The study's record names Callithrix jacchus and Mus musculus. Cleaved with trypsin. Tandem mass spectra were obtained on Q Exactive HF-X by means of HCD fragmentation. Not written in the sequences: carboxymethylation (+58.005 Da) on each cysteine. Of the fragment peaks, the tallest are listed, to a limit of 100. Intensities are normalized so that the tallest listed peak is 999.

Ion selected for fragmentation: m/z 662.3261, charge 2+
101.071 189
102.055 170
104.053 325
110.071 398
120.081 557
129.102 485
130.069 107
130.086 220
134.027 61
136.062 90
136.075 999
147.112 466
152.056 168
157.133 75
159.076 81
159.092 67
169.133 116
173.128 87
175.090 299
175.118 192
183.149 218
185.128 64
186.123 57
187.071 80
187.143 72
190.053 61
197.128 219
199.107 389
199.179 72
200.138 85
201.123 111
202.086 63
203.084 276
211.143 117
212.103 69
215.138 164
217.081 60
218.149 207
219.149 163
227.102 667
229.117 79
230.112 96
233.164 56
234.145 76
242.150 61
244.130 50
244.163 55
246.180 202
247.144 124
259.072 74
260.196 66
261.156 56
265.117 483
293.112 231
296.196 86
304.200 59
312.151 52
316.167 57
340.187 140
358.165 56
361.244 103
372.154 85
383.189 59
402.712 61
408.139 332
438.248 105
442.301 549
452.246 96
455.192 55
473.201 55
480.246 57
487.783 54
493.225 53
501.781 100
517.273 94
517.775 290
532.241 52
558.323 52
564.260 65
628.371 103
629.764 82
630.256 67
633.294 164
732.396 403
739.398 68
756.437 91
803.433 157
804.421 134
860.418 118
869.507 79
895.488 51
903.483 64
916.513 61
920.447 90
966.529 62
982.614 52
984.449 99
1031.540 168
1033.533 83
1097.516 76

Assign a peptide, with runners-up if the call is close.
YEDLAPCITLK (secure, 99%)

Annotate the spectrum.
102.055 = E immonium; 129.102 = y1-H2O; 130.086 = y1-NH3; 136.075 = Y immonium; 147.112 = y1; 260.196 = y2; 265.117 = a2; 293.112 = b2; 361.244 = y3; 408.139 = b3; 473.201 = int(PCIT); 732.396 = y6; 803.433 = y7; 916.513 = y8; 1031.540 = y9

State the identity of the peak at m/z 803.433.
The peak at m/z 803.433 is assigned to y7, which represents the last 7 residues (APCITLK), charge 1+.